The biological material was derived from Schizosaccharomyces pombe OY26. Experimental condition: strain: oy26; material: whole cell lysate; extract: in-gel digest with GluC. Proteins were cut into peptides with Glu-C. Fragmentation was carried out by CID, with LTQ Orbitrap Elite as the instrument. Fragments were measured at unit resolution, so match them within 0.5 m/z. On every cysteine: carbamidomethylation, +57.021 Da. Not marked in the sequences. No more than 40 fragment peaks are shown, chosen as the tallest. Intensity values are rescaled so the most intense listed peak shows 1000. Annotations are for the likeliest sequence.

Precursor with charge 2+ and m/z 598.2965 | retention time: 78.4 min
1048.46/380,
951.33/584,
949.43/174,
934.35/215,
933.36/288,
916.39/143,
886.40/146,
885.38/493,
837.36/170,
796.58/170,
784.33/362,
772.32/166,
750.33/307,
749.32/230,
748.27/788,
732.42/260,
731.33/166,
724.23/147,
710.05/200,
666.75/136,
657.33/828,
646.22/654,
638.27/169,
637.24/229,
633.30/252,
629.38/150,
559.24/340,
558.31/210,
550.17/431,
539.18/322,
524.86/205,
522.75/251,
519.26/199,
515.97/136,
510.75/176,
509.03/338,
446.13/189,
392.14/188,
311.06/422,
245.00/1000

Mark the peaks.
311.06  y2
524.86  b9(2+)
539.18  y4
558.31  b5
638.27  y5
657.33  b6
772.32  b7
885.38  b8
886.40  b8 M+1
1048.46  b9

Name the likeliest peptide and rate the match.
SNKDLVDLYE
Match confidence: 99%

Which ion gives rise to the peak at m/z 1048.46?
The identity of the m/z 1048.46 peak is b9: the first 9 residues (SNKDLVDLY), charge 1+.

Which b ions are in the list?
b5, b6, b7, b8 and b9.

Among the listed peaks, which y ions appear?
y2, y4 and y5.

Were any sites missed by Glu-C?
None present.